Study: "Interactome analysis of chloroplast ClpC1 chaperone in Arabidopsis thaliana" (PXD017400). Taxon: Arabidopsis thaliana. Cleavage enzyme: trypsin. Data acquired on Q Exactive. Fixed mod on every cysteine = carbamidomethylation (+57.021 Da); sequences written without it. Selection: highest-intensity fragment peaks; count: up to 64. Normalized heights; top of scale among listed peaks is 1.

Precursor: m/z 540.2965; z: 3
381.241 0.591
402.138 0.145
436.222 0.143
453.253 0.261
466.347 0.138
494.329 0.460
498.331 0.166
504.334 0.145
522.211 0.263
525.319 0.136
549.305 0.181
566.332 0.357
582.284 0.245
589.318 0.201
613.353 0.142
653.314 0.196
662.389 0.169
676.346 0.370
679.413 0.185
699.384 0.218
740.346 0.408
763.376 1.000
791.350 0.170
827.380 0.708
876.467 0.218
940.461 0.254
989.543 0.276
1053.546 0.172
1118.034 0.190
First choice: ANPVALLLSSAM(+15.99)M(+15.99)LR
Match confidence: 99%
Could also be: none found
PTMs: oxidation on M12 and oxidation on M13
Elemental formula: C69H123N19O21S2
Bond coverage: 7 of 14
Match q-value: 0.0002
Observed mass: 1617.868 Da
Order not fixed by the main ion series: A1-A5, M12-R15
Peaks accounted for:
381.241 0.591 [unassigned]
402.138 0.145 [unassigned]
436.222 0.143 [b5-NH3]
453.253 0.261 [b5]
466.347 0.138 [unassigned]
494.329 0.460 [unassigned]
498.331 0.166 [unassigned]
504.334 0.145 [unassigned]
522.211 0.263 [unassigned]
525.319 0.136 [unassigned]
549.305 0.181 [b6-NH3]
566.332 0.357 [b6]
582.284 0.245 [y4]
589.318 0.201 [y5-CH4SO]
613.353 0.142 [unassigned]
653.314 0.196 [y5]
662.389 0.169 [b7-NH3]
676.346 0.370 [y6-CH4SO]
679.413 0.185 [b7]
699.384 0.218 [unassigned]
740.346 0.408 [y6]
763.376 1.000 [y7-CH4SO]
791.350 0.170 [unassigned]
827.380 0.708 [y7]
876.467 0.218 [y8-CH4SO]
940.461 0.254 [y8]
989.543 0.276 [y9-CH4SO]
1053.546 0.172 [y9]
1118.034 0.190 [unassigned]